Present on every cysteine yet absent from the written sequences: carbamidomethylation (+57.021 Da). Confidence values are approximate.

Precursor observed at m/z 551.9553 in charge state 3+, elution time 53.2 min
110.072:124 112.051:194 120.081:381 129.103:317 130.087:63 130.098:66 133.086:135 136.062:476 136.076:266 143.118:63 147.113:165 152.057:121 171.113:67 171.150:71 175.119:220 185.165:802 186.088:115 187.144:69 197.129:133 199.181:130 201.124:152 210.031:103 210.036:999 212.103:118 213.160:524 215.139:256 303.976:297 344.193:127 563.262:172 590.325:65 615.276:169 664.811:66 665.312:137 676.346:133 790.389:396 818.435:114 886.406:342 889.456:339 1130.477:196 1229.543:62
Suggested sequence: VLLVVDEPHTDW(+31.99)AK [0.35] / something unlisted [0.65]
Labelled peaks: imm(H) 110.072, y1-H2O 129.103, y1-NH3 130.087, y1 147.113, a2 185.165, y2-NH3 201.124, b2 213.160, y10++ 615.276, y11++ 664.811, y7 886.406, y9 1130.477, y10 1229.543

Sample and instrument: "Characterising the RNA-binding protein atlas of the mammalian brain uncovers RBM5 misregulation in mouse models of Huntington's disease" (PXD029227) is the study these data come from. Species sampled: Mus musculus. Protease for the digest: trypsin. The peptide ions were fragmented by HCD.